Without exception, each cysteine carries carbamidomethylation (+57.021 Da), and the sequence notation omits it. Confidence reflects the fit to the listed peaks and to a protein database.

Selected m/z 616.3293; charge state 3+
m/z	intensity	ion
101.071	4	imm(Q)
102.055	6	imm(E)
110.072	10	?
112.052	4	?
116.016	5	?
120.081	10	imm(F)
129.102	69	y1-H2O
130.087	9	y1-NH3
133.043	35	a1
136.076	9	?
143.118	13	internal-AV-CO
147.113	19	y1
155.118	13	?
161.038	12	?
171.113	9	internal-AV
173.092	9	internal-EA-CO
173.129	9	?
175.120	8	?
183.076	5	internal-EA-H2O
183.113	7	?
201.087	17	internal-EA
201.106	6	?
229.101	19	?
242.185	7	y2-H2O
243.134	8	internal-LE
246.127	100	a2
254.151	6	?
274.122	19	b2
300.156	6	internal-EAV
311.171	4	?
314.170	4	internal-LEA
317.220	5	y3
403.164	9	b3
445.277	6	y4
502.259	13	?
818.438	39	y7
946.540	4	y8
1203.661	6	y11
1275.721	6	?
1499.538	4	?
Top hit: CLEAVAGSLKPFEQGLK
Chance of being right: 99%
Runners-up: -
Monoisotopic mass: 1845.9659 Da
Matched intensity: 75%
Bonds covered: 8 of 16
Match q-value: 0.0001
Species: Cupriavidus necator
Order not shown by the fragments: C1-L2, A4-A6, G7-L9, P11-E13, G15-L16

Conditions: This sample is of Cupriavidus necator H16 origin. Peptides were generated by digestion with trypsin. The experiment used Q Exactive HF as its mass spectrometer. The peak lists were processed by MaxQuant, which moves fragments of known charge to their 1+ m/z.